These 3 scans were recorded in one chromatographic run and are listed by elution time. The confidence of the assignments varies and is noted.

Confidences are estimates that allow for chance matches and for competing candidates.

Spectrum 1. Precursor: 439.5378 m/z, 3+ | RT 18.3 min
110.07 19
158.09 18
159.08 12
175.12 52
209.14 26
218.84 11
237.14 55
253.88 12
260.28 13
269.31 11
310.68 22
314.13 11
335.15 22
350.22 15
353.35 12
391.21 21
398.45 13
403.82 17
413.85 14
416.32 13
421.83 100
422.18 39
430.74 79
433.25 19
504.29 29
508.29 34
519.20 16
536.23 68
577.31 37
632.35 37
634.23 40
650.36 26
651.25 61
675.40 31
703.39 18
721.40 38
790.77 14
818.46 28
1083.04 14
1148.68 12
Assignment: HVLTGSADNSC[+57.0215]R
How sure: high, 99%
Share of listed intensity explained: 47% | Bonds covered: 8 of 11 | From protein: Eukaryotic translation initiation factor 3 subunit I (EIF3I, Q13347) | Taxon: Homo sapiens | Stretches of unproven order: H1-V2, T4-G5, S6-A7
Fragment assignments: 175.12 [y1 +R] | 335.15 [y2 +C[+57.0215]] | 422.18 [y3 +S] | 536.23 [y4 +N] | 651.25 [y5 +D] | 237.14 [b2 +HV] | 350.22 [b3 +L] | 508.29 [b5 +TG] | 158.09 [y1-NH3] | 519.20 [y4-NH3] | 634.23 [y5-NH3] | 433.25 [b4-H2O] | 577.31 [b6-H2O] | 209.14 [a2] | 159.08 [TG internal] | 110.07 [H immonium]

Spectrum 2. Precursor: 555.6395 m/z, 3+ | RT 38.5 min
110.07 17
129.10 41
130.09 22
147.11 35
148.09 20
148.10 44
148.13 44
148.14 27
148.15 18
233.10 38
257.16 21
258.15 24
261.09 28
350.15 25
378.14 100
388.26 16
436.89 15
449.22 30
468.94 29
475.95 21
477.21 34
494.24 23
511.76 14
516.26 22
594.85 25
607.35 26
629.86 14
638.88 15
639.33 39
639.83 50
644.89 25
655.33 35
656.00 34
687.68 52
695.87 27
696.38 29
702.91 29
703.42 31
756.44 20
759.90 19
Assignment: unidentified

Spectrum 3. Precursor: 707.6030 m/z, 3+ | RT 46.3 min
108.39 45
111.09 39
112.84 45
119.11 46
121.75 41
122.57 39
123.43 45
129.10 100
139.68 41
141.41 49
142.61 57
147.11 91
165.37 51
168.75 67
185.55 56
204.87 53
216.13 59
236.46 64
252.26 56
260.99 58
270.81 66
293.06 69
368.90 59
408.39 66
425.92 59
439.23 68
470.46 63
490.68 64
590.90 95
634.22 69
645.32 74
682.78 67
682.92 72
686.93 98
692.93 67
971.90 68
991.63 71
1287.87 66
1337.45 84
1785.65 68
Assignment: unknown

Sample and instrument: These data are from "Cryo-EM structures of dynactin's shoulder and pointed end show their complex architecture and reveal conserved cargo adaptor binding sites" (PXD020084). Sample from Homo sapiens. Sample details: run type: fraction series; material: purified dynactin complex from brain; treatment: BS3 crosslinking; dose: 1.5 mM BS3; time: 2 hours crosslinking at 4 °C; extract: strong cation exchange crosslink enrichment; fraction: SCX fractions 20-21. Proteolytic enzyme: trypsin. Spectra from Orbitrap Fusion Lumos.